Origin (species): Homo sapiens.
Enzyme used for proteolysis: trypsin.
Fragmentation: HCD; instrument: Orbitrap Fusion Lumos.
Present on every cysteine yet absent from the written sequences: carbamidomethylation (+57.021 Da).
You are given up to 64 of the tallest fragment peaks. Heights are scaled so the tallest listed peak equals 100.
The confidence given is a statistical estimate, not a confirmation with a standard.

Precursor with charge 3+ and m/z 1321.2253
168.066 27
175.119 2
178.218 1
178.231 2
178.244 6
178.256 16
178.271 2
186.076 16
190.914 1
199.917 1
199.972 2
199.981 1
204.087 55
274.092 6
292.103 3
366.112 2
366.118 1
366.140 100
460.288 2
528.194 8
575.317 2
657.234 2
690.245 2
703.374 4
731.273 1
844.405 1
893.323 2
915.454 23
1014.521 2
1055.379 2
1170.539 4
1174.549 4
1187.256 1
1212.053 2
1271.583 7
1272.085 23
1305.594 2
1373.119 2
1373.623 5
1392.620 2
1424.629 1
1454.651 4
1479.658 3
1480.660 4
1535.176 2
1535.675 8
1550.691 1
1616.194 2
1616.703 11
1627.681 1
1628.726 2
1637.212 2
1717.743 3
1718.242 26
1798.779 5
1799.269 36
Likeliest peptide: GLTFQQNASSMCVPDQDTAIR, glycosylated (about 1623 Da of glycan, composition uncertain)
Est. probability: 90%
Assigned peaks:
- oxonium HexNAc-2H2O, 168.066
- y1, 175.119
- oxonium HexNAc-H2O, 186.076
- oxonium HexNAc, 204.087
- oxonium HexHexNAc, 366.140
- y4, 460.288
- oxonium Hex2HexNAc, 528.194
- y5, 575.317
- y6, 703.374
- y8, 915.454
- y9, 1014.521
- y10, 1174.549
- Y1^2, 1271.583
- y11, 1305.594
- Y2^2, 1373.119
- Y2^2 iso1, 1373.623
- y12, 1392.620
- b13, 1424.629
- y13, 1479.658
- y13 iso1, 1480.660
- Y4^2, 1535.176
- y14, 1550.691
- Y5^2, 1616.194